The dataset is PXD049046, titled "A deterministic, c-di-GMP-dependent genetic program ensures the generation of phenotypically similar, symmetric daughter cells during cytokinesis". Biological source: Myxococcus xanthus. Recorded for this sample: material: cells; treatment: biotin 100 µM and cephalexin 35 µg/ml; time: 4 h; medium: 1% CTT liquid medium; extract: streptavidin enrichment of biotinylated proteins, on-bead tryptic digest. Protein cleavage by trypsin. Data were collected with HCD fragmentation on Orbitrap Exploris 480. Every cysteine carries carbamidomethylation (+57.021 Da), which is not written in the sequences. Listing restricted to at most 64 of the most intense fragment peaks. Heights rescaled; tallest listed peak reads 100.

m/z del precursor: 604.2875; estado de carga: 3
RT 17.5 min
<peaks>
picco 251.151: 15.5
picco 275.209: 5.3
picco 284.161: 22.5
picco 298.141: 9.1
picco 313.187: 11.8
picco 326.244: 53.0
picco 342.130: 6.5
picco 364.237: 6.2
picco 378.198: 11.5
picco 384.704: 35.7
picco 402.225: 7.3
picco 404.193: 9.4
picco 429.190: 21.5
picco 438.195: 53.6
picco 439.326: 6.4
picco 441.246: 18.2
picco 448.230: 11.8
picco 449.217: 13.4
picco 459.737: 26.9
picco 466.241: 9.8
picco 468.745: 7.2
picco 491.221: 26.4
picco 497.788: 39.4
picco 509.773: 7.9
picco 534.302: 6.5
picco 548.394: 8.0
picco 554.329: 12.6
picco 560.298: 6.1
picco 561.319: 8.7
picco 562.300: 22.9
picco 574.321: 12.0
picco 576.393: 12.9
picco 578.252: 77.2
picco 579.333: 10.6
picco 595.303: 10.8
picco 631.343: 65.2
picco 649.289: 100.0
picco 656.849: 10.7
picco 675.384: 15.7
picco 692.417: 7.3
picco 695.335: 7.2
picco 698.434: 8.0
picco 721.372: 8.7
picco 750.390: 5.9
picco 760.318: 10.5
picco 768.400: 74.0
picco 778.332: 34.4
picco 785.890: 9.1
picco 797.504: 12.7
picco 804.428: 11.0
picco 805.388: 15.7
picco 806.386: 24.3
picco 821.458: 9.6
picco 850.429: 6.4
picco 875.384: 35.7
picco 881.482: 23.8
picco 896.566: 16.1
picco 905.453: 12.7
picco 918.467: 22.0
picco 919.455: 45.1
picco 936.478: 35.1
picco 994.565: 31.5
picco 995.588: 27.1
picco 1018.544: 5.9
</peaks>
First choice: QLSHILEDPEASSNDR
Probability: 0.99
Modifications: none; Molecular formula: C74H119N23O30; Calculated monoisotopic mass: 1809.8493 Da; Error: -4.8 ppm; Intensity explained: 50%; Observed mass: 1809.841 Da; Residues whose order the peaks leave open: Q1-H4, I5-E7, N14-R16
Annotated peaks: int. HI = 251.151, int. PEA = 298.141, int. EDP = 342.130, int. HIL = 364.237, b7-H2O++ = 402.225, y3+ = 404.193, y8-H2O++ = 429.190, y8++ = 438.195, b4-H2O+ = 448.230, b4-NH3+ = 449.217, b8-H2O++ = 459.737, b4+ = 466.241, b8++ = 468.745, y4+ = 491.221, b5-H2O+ = 561.319, b5-NH3+ = 562.300, y5+ = 578.252, y6+ = 649.289, b6-NH3+ = 675.384, b13-H2O++ = 695.335, y7-H2O+ = 760.318, y7+ = 778.332, b7-NH3+ = 804.428, b7+ = 821.458, y8+ = 875.384, b8-H2O+ = 918.467, b8-NH3+ = 919.455, b8+ = 936.478
Probable co-eluting peptide: VILLHGPVGSSK [z=2] - b3+ = 326.244, y4+ = 378.198, b4+ = 439.326, y6+ = 574.321, y7+ = 631.343, y8+ = 768.400, y9+ = 881.482, y10+ = 994.565